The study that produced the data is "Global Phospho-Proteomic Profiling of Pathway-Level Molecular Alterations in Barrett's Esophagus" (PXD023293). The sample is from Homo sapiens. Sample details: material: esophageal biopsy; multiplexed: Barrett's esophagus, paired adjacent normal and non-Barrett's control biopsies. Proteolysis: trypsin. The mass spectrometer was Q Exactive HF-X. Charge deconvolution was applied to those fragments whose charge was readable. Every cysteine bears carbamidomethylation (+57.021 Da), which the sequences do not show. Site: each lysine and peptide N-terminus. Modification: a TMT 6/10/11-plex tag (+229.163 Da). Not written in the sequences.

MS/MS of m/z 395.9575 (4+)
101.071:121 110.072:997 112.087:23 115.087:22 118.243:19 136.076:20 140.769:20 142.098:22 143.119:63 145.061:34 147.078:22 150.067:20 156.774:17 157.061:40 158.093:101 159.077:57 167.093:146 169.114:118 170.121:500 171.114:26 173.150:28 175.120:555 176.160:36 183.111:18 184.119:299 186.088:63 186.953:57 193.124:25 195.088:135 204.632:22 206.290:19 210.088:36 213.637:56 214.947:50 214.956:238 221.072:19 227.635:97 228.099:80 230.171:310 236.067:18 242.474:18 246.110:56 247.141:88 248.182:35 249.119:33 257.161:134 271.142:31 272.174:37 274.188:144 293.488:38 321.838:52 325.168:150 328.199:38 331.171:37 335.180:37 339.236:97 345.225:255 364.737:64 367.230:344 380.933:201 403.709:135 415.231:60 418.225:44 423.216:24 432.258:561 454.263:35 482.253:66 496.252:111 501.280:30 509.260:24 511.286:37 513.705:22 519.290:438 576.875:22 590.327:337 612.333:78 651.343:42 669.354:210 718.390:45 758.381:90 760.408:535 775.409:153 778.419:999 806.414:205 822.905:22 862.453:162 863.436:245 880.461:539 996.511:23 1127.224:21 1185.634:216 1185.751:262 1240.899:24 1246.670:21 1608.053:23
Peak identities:
101.071,imm. Q
110.072,imm. H
112.087,imm. R-NH3
143.119,internal-AV-CO
145.061,internal-SG
158.093,y1-NH3
159.077,internal-GT
167.093,internal-GH-CO
171.114,internal-AV
175.120,y1
184.119,b1++
186.088,internal-GQ
195.088,internal-GH
227.635,b2++
228.099,internal-SGT-H2O
230.171,cleaved tag
246.110,internal-SGT
247.141,b3-H2O++
257.161,y2-NH3
274.188,y2
328.199,y3-NH3
331.171,b8+++
335.180,b5++
339.236,a1
345.225,y3
367.230,b1
403.709,b6++
415.231,y4-NH3
423.216,b7-H2O++
432.258,y4
454.263,b2
496.252,b8++
501.280,y5-H2O
511.286,b3
519.290,y5
590.327,y6
612.333,b4
651.343,b5-H2O
669.354,b5
718.390,y7
758.381,y8-NH3
775.409,y8
778.419,a6
806.414,b6
863.436,b7
Proposed peptides: {"HSGTGHGQASSAVR": 0.99}
Modifications: only the fixed ones
Molecular formula: C61[13C]4H106N23[15N]O22
Error: -0.6 ppm
From protein: Filaggrin (FLG, P20930)
Protein's organism: Homo sapiens
Precursor neutral mass: 1579.801 Da
Stretches of unproven order: none